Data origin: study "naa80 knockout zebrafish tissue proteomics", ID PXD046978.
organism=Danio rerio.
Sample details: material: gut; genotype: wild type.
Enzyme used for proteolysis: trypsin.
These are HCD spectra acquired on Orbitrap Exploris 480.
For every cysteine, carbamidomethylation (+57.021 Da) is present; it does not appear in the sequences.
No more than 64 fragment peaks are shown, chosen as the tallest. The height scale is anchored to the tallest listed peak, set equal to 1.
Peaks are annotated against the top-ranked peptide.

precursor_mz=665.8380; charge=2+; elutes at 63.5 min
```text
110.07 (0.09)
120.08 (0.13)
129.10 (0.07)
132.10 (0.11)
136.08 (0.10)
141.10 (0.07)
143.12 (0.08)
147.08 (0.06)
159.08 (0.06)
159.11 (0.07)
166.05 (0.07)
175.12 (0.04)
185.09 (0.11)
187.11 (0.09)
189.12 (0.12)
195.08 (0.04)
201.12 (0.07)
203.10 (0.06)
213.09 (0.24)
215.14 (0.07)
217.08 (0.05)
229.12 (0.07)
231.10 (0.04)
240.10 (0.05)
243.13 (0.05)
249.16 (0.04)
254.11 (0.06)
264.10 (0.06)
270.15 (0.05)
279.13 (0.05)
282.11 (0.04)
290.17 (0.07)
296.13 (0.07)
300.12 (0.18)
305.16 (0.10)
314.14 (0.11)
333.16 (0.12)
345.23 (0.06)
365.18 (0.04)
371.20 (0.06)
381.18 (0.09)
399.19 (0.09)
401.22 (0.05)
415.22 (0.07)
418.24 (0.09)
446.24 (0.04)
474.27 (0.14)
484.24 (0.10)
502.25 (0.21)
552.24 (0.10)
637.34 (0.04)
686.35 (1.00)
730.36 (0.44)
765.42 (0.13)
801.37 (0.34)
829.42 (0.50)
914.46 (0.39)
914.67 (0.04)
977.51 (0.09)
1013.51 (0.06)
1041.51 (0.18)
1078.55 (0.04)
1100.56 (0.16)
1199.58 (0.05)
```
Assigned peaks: [(132.10, "y1"), (189.12, "y2"), (290.17, "y3"), (502.25, "y5"), (914.46, "y9"), (730.36, "b6"), (829.42, "b7"), (415.22, "b7 2+"), (1041.51, "b9"), (1199.58, "b11"), (484.24, "y5-H2O"), (765.42, "b7-CH4SO"), (977.51, "b9-CH4SO"), (1013.51, "a9"), (296.13, "PTD-H2O internal"), (314.14, "PTD internal")]
Match: IM[Oxidation]RPTDVPDTGL (secure, 98%)
Formula: C56H95N15O20S | Monoisotopic mass: 1329.6599 Da | Mass error: +1.2 ppm | Intensity explained: 36% | Bond coverage: 6 of 11 | Neutral mass: 1329.661 Da | Peptide ends: one end was not made by the enzyme